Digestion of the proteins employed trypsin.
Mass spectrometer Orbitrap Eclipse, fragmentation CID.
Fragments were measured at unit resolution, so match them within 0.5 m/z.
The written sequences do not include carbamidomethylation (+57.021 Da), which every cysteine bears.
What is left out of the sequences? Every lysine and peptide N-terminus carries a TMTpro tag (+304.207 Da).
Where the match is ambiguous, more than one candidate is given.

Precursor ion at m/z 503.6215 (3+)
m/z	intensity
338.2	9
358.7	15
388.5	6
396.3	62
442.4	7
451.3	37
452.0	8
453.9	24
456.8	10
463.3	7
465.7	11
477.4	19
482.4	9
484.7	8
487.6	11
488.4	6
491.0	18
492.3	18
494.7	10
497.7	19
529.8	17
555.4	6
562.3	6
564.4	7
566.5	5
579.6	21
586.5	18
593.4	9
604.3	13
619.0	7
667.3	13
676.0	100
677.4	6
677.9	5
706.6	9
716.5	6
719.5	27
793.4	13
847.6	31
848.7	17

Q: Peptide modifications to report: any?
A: The answer is no.

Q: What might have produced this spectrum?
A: {"CQLSHQK": "99%"}

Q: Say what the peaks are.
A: 388.5 is b4-H2O++ | 451.3 is y1 | 529.8 is b6++ | 579.6 is y2 | 593.4 is b2 | 706.6 is b3 | 716.5 is y3 | 793.4 is b4

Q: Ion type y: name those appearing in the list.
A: y1, y2 and y3.